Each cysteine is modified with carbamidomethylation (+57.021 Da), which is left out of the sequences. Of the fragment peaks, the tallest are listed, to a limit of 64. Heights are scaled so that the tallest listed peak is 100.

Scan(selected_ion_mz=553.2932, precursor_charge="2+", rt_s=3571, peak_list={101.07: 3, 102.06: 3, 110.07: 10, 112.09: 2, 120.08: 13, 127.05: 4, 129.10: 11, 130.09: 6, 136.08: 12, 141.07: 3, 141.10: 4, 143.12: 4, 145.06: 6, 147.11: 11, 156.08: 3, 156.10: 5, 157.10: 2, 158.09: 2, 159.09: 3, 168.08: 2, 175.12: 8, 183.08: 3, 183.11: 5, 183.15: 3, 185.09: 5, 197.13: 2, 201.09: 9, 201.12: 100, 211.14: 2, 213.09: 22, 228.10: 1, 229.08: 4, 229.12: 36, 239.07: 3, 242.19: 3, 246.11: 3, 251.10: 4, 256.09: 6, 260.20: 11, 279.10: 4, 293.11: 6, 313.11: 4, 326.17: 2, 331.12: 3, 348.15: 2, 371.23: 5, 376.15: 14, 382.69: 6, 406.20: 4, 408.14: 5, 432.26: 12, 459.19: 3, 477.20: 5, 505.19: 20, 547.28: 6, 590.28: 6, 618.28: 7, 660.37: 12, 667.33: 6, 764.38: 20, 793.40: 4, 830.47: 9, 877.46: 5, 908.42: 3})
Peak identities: 102.06 is imm(E), 129.10 is y1-H2O, 130.09 is y1-NH3, 136.08 is imm(Y), 147.11 is y1, 183.15 is int. LP-CO, 185.09 is int. PD-CO, 201.12 is a2, 211.14 is int. LP, 213.09 is int. PD, 229.12 is b2, 242.19 is y2-H2O, 251.10 is int. DY-CO, 260.20 is y2, 279.10 is int. DY, 293.11 is int. YE, 326.17 is int. LPD, 371.23 is y3-H2O, 376.15 is int. PDY, 382.69 is y6++, 406.20 is int. YEL, 408.14 is int. DYE, 505.19 is int. PDYE, 618.28 is int. PDYEL, 667.33 is y5, 764.38 is y6, 877.46 is y7
Peptide: DILPDYELK (confident)
Formula: C51H80N10O17
Backbone bonds with an ion: 5 of 8
Taxon: Mus musculus
Observed mass: 1104.572 Da

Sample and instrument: Source species: Mus musculus. Sample conditions: strain: C57BL/6J; material: hippocampus; time: 7 days after status epilepticus induction. Digestion was done with trypsin. For these measurements the instrument was Q Exactive.